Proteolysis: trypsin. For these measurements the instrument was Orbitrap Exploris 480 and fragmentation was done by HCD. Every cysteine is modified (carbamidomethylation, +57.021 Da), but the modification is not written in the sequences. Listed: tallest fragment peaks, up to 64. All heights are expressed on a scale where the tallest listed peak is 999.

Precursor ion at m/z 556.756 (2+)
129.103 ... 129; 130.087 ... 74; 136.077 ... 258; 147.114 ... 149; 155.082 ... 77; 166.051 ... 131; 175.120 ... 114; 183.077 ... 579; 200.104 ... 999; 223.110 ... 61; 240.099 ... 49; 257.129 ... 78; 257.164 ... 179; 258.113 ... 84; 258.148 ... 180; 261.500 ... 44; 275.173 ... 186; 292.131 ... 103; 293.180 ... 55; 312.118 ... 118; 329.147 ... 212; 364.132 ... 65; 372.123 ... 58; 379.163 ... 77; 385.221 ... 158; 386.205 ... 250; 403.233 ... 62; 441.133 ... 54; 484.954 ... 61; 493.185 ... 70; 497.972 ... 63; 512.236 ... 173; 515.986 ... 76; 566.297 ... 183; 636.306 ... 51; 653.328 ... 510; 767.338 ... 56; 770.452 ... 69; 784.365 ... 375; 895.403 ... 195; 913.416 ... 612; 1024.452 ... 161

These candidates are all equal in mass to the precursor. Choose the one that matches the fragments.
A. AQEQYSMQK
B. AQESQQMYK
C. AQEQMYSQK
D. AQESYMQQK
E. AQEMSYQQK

Answer: E
Looking at matched b and y ions, we get 6 for A, 5 for B, 6 for C, 7 for D and 9 for E.

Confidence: 99%
Assignments:
129.103  y1-H2O
130.087  y1-NH3
136.077  immonium Y
147.114  y1
183.077  b2-NH3
200.104  b2
257.164  y2-H2O
258.148  y2-NH3
275.173  y2
292.131  int(YQ)
312.118  b3-NH3
329.147  b3
379.163  int(SYQ)
385.221  y3-H2O
386.205  y3-NH3
403.233  y3
512.236  y8-H2O²⁺
566.297  y4
636.306  y5-NH3
653.328  y5
767.338  y6-NH3
784.365  y6
895.403  y7-H2O
913.416  y7
1024.452  y8-NH3